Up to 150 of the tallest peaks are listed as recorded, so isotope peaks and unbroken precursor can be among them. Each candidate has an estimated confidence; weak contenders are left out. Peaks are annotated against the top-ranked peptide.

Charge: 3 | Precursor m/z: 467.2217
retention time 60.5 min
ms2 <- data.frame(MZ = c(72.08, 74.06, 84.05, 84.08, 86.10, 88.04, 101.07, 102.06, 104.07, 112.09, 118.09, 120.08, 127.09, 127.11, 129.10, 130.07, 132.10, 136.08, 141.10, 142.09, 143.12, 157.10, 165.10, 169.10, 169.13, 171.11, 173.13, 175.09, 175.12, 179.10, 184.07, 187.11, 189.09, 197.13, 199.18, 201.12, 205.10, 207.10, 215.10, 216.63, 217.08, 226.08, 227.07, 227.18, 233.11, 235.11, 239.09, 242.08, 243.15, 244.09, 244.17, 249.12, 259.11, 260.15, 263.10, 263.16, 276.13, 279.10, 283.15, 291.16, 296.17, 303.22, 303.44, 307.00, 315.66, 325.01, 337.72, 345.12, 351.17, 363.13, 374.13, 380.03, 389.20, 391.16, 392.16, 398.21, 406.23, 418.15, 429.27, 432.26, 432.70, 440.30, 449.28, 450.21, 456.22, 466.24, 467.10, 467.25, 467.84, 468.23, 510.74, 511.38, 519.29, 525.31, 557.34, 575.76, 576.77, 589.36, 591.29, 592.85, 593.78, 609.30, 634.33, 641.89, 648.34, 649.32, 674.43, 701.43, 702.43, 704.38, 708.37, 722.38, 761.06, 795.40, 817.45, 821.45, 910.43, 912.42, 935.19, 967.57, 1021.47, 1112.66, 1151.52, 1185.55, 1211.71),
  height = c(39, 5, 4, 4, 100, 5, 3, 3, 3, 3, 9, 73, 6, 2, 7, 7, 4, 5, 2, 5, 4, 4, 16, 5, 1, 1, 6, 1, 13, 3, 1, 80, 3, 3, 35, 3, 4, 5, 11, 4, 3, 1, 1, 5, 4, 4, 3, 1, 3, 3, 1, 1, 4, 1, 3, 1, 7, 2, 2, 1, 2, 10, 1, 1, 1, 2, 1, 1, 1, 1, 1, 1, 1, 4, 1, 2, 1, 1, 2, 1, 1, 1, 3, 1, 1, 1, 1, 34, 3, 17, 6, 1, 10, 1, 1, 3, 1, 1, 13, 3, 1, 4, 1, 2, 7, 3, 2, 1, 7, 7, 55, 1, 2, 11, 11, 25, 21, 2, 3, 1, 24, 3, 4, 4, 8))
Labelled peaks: [(72.08, "imm V"), (84.05, "imm E-18"), (84.08, "imm K-17"), (88.04, "a(1)"), (101.07, "imm Q"), (102.06, "imm E"), (112.09, "imm R-17"), (120.08, "imm F"), (175.12, "y(1)"), (187.11, "a(2)"), (215.10, "b(2)"), (216.63, "y(3)^2"), (260.15, "y(4)^2"), (303.22, "y(2)"), (315.66, "y(5)-18^2"), (389.20, "y(6)-18^2"), (391.16, "internal FQD"), (398.21, "y(6)^2"), (432.26, "y(3)"), (510.74, "y(8)-18^2"), (519.29, "y(4)"), (648.34, "y(5)"), (795.40, "y(6)"), (910.43, "y(7)"), (1021.47, "y(8)-17"), (1185.55, "y(9)")]
Call: DVFQDFESEKR (confidence 99%)
Modifications: none
Chemical formula: C61H90N16O22
Calculated monoisotopic mass: 1398.6416 Da
Precursor mass error: +1.2 ppm
Matched intensity: 39%
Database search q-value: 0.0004
Measured neutral mass: 1398.643 Da
Order not fixed by the main ion series: D1-V2, F3-Q4

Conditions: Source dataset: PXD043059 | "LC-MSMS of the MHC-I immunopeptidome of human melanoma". The sample was sourced from Homo sapiens. Proteolytic digestion was not part of the sample preparation. Recorded on orbitrap.